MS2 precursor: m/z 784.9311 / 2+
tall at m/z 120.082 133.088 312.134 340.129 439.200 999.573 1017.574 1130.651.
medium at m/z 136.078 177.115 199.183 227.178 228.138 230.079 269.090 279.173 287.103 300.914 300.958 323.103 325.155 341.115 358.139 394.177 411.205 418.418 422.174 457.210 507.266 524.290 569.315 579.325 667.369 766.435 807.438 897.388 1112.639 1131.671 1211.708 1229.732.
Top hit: NDGAVLPILDLN(-nh3)GFK, unlikely, 35%
Neutral mass: 1567.848 Da
Annotation: 120.082 = imm(F); 228.138 = GAV internal; 230.079 = b2; 269.090 = b3-18; 287.103 = b3; 340.129 = b4-18; 341.115 = b4-17; 358.139 = b4; 439.200 = b5-18; 457.210 = b5; 999.573 = y9; 1112.639 = y10; 1211.708 = y11

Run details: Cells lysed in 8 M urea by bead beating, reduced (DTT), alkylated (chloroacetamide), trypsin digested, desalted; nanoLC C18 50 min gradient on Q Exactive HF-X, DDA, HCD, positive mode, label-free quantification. Sample details: material: bacterial cells; medium: meat simulation medium; time: exponential growth phase. Proteolysis: trypsin. Setup: Q Exactive HF-X, HCD.